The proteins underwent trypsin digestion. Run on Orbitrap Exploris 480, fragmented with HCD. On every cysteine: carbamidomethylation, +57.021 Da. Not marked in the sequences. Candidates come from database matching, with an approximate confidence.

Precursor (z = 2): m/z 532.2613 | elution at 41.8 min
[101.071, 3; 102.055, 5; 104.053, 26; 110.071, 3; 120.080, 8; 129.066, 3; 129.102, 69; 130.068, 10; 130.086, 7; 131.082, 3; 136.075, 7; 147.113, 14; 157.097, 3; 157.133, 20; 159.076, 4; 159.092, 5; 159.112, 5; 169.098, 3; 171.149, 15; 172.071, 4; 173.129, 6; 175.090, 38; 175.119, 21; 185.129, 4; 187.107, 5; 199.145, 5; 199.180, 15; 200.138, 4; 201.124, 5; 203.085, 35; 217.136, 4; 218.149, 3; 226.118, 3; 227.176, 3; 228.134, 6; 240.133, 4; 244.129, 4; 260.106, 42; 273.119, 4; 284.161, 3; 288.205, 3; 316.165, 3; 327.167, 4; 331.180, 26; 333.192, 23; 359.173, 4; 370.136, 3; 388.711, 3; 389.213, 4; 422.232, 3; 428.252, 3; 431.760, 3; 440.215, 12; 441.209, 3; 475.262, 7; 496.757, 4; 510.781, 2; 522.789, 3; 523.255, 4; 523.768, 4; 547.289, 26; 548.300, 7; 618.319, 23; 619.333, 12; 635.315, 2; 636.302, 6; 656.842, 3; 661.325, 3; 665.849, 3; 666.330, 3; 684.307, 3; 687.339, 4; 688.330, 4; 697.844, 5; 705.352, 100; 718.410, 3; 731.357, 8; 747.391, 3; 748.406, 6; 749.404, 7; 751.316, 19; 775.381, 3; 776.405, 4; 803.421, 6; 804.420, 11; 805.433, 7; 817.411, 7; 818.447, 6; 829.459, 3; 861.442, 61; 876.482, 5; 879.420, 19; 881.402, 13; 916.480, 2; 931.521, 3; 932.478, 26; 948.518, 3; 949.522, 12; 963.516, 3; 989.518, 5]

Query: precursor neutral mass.
Neutral mass = 2 × (m/z − 1.00728) = 1062.508 Da.

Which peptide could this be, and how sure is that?
MAGVSAGTVDR
Confidence: secure
Alternatives: nothing close

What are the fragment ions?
{"int(AG-CO)": 101.07, "imm. M": 104.05, "int(AG)": 129.07, "int(GV-CO)": 129.10, "int(SA-CO)": 131.08, "int(GV)": 157.10, "int(SA)": 159.08, "int(VS-CO)": 159.11, "int(VS-H2O)": 169.10, "int(TV-CO)": 173.13, "a2": 175.09, "y1": 175.12, "int(VS)": 187.11, "int(TV)": 201.12, "b2": 203.09, "int(GVS-H2O)": 226.12, "int(AGV)": 228.13, "int(GVS)": 244.13, "b3": 260.11, "y2-NH3": 273.12, "a4": 331.18, "b4": 359.17, "y3": 389.21, "p-H2O++": 523.26, "y6": 618.32, "y7-H2O": 687.34, "y7-NH3": 688.33, "y7": 705.35, "y8": 804.42, "y9": 861.44, "y10": 932.48}